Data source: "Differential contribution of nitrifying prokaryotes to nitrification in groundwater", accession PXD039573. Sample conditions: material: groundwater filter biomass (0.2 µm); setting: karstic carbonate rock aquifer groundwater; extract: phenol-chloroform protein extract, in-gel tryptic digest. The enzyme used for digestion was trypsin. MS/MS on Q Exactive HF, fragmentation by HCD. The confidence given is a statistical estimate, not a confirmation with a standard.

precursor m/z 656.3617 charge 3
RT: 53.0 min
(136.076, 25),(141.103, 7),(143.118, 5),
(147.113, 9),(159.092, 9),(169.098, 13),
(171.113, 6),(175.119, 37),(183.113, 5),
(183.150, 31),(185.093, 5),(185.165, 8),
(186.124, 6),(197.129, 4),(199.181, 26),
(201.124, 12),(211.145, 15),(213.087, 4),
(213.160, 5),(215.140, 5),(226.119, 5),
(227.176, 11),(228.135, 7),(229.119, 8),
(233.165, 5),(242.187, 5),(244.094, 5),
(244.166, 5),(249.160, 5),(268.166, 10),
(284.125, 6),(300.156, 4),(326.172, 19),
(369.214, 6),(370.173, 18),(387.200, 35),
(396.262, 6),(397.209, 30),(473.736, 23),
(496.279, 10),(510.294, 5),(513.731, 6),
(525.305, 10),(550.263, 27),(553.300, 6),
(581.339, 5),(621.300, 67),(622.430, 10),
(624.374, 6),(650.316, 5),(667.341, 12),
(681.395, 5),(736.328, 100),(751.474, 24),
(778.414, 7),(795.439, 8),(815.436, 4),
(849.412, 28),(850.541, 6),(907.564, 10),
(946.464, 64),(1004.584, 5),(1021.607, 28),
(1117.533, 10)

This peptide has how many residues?
The peptide is 18 residues long.

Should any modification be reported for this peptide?
No modification to report.

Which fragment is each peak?
175.119 (y1), 387.200 (y3), 550.263 (y4), 621.300 (y5), 736.328 (y6), 849.412 (y7), 946.464 (y8), 473.736 (y8++), 1117.533 (y10), 227.176 (b2), 622.430 (b6), 751.474 (b7), 850.541 (b8), 907.564 (b9), 1021.607 (b10), 370.173 (y3-NH3), 1004.584 (b10-NH3), 199.181 (a2), 141.103 (int. PA-CO), 143.118 (int. AV-CO), 169.098 (int. PA), 171.113 (int. AV), 183.150 (int. PL-CO), 185.093 (int. PD-CO), 201.124 (int. VE-CO), 211.145 (int. PL), 213.087 (int. PD), 229.119 (int. VE), 242.187 (int. LK), 268.166 (int. PAV), 300.156 (int. AVE), 326.172 (int. PLD), 396.262 (int. KPAV), 397.209 (int. PAVE), 496.279 (int. PAVEV), 553.300 (int. PAVEVG), 136.076 (imm. Y)

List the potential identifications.
LLKPAVEVGNPLDAYPDR
Assignment confidence: 99%
Also possible: none

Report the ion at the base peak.
The ion y6 accounts for m/z 736.328: the last 6 residues (DAYPDR), charge 1+.